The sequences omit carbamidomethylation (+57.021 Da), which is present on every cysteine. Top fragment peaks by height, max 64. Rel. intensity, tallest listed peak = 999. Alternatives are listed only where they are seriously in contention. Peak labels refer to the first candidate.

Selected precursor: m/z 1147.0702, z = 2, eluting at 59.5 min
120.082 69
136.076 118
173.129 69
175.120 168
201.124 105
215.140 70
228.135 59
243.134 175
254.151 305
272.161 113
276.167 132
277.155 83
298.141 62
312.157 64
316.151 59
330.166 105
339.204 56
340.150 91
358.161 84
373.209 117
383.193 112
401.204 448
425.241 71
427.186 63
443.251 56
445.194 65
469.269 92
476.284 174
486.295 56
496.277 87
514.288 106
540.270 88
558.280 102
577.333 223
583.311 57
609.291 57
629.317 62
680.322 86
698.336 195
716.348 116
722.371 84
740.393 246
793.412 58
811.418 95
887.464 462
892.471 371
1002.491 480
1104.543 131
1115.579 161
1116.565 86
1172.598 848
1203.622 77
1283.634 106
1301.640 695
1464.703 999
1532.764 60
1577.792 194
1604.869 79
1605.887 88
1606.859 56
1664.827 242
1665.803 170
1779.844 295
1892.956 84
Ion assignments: 175.120 [y1 +R], 276.167 [y2 +T], 476.284 [y4 +SI], 577.333 [y5 +T], 740.393 [y6 +Y], 887.464 [y7 +F], 1002.491 [y8 +D], 1115.579 [y9 +I], 1172.598 [y10 +G], 1301.640 [y11 +E], 1464.703 [y12 +Y], 1577.792 [y13 +L], 1664.827 [y14 +S], 1779.844 [y15 +D], 272.161 [b3 +ASI], 401.204 [b4 +E], 514.288 [b5 +I], 629.317 [b6 +D], 716.348 [b7 +S], 1283.634 [y11-H2O], 254.151 [b3-H2O], 383.193 [b4-H2O], 496.277 [b5-H2O], 698.336 [b7-H2O], 811.418 [b8-H2O], 373.209 [a4], 486.295 [a5], 173.129 [int. SI-CO], 201.124 [int. SI], 215.140 [int. IT], 243.134 [int. IE], 277.155 [int. LY], 298.141 [int. IDS-H2O], 312.157 [int. SIE-H2O], 316.151 [int. IDS], 330.166 [int. SIE], 340.150 [int. EID-H2O], 358.161 [int. EID], 443.251 [int. SIEI], 445.194 [int. EIDS], 120.082 [imm(F)], 136.076 [imm(Y)]
Top hit: ASIEIDSLYEGIDFYTSITR, 99%
Formula: C103H157N23O36; Mass error: +4.2 ppm; Share of listed intensity explained: 80%; Bond coverage: 16 of 19; Protein: Heat shock cognate 71 kDa protein (HSPA8, P11142); Protein positions: 280-299; Precursor neutral mass: 2292.126 Da; Residues the ladder does not order: A1-I3, S17-I18

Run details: The sample was prepared from Homo sapiens. The experiment used HCD for fragmentation.